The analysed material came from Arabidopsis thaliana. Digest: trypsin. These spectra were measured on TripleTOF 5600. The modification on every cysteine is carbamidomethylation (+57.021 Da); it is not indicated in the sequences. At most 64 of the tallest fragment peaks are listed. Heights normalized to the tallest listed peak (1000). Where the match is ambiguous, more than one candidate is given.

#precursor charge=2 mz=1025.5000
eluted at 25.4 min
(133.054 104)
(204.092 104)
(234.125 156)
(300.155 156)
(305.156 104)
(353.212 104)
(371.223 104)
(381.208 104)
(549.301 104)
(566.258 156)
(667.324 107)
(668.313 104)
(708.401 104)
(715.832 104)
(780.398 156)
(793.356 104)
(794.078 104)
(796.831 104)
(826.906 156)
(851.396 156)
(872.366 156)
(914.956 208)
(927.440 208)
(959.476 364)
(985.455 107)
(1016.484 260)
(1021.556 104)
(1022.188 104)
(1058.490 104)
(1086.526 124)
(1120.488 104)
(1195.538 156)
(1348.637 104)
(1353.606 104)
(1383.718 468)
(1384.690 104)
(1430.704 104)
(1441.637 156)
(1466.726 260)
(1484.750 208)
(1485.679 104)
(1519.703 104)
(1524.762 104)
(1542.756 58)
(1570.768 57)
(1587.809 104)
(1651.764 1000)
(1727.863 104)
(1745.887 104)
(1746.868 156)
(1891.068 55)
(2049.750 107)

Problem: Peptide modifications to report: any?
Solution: Yes, it has oxidation on M8.

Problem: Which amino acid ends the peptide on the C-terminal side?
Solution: N = asparagine.

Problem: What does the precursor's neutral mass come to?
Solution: M = (m/z − 1.00728) × 2 = 2048.985 Da.

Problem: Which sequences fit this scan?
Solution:
1) ELGVPIVM[Oxidation]HDYLTGGFTAN (prob. 99%)

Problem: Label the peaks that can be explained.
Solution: b3 300.155; b4-H2O 381.208; y6 566.258; y8 780.398; b17-H2O++ 914.956; b18++ 959.476; p-H2O++ 1016.484; y10 1058.490; y11 1195.538; b12 1383.718; y13 1441.637; b13-H2O 1466.726; b13 1484.750; y15 1651.764; b16-H2O 1727.863; b16 1745.887

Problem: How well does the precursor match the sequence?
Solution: That is an error of -1.1 ppm, since the calculated m/z is 1025.5011.

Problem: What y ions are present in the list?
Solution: y6, y8, y10, y11, y13 and y15.